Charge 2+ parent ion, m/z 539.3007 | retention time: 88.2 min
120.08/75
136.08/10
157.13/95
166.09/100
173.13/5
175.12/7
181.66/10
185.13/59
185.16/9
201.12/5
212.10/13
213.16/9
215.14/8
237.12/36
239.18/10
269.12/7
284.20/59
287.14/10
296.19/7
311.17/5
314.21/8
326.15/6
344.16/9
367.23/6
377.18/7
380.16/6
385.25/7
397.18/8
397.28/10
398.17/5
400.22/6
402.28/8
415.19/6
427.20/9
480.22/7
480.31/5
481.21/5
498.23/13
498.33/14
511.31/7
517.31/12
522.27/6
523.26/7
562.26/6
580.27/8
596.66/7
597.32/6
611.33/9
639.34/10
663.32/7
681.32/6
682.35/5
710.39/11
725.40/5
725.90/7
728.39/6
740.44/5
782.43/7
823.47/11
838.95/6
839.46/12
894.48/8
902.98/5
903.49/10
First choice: AIVLTGQGTAF
Match probability: 0.99
Monoisotopic mass: 1076.5866 Da
Precursor mass error: +0.2 ppm
Intensity explained: 66%
Bonds covered: 8 of 10
Protein match: Probable enoyl-CoA hydratase EchA6 (echA6, P9WNP1)
Neutral mass: 1076.587 Da
Specificity: one end was not made by the enzyme
Order taken from the database: A1-I2, Q7-G8
Fragment ions:
120.08/75 = imm(F)
136.08/10 = ?
157.13/95 = a2+
166.09/100 = y1+
173.13/5 = ?
175.12/7 = ?
181.66/10 = ?
185.13/59 = b2+
185.16/9 = internal IV-CO
201.12/5 = ?
212.10/13 = ?
213.16/9 = internal IV
215.14/8 = internal LT
237.12/36 = y2+
239.18/10 = ?
269.12/7 = internal TGQ-H2O
284.20/59 = b3+
287.14/10 = internal TGQ
296.19/7 = ?
311.17/5 = ?
314.21/8 = internal VLT
326.15/6 = ?
344.16/9 = internal TGQG
367.23/6 = ?
377.18/7 = y4-H2O+
380.16/6 = ?
385.25/7 = ?
397.18/8 = ?
397.28/10 = b4+
398.17/5 = ?
400.22/6 = internal LTGQ
402.28/8 = ?
415.19/6 = ?
427.20/9 = ?
480.22/7 = ?
480.31/5 = b5-H2O+
481.21/5 = ?
498.23/13 = ?
498.33/14 = b5+
511.31/7 = ?
517.31/12 = ?
522.27/6 = ?
523.26/7 = y5+
562.26/6 = y6-H2O+
580.27/8 = y6+
596.66/7 = ?
597.32/6 = ?
611.33/9 = ?
639.34/10 = ?
663.32/7 = y7-H2O+
681.32/6 = y7+
682.35/5 = ?
710.39/11 = ?
725.40/5 = ?
725.90/7 = ?
728.39/6 = ?
740.44/5 = b8+
782.43/7 = ?
823.47/11 = b9-H2O+
838.95/6 = ?
839.46/12 = ?
894.48/8 = ?
902.98/5 = ?
903.49/10 = ?

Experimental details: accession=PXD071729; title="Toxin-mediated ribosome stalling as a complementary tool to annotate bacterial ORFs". Organism(s): Mycobacterium tuberculosis H37Rv. Protein cleavage by trypsin. MS/MS acquired on Orbitrap Eclipse.